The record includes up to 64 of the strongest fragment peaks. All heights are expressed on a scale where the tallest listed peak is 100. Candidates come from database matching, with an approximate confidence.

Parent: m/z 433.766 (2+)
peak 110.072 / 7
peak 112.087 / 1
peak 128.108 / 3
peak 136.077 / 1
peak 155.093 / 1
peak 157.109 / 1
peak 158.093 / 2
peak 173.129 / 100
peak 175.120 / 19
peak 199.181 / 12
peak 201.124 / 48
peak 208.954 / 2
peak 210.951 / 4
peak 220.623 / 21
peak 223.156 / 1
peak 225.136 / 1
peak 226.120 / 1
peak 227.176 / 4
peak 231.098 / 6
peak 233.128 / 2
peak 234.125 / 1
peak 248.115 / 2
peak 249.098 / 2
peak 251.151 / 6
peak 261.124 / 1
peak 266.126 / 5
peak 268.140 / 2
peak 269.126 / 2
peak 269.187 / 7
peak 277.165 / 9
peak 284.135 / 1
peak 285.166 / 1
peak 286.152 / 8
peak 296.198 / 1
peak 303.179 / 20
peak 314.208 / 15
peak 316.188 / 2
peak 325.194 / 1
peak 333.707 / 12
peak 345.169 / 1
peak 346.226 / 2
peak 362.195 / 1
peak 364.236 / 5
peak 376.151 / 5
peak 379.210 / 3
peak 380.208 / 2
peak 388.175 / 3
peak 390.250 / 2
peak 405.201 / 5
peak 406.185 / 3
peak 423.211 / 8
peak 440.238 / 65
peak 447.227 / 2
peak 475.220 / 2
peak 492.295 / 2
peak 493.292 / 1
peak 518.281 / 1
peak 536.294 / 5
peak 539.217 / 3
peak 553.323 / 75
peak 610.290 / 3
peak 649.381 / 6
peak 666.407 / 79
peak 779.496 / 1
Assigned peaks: imm H 110.072 | imm R-NH3 112.087 | y1-H2O 157.109 | y1-NH3 158.093 | a2 173.129 | y1 175.120 | internal LL-CO 199.181 | b2 201.124 | internal LH-CO 223.156 | internal LL 227.176 | internal LH 251.151 | internal HQ 266.126 | y4^2 277.165 | y2-H2O 285.166 | y2-NH3 286.152 | b3-H2O 296.198 | y2 303.179 | b3 314.208 | y5-NH3^2 325.194 | y5^2 333.707 | internal LLH 364.236 | internal LHQ 379.210 | y6^2 390.250 | y3-NH3 423.211 | y3 440.238 | internal LLHQ 492.295 | y4-NH3 536.294 | y4 553.323 | y5-NH3 649.381 | y5 666.407 | y6 779.496
Best candidate: SLLLHQR
Confidence in the match: likely, 75%
Alternatives: SLLLHGAR (long shot, 10%); SLILHQR (long shot, 5%); SLIIHQR (long shot, 5%)
Measured neutral mass: 865.517 Da

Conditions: This one is from Homo sapiens. Fragmentation used: HCD.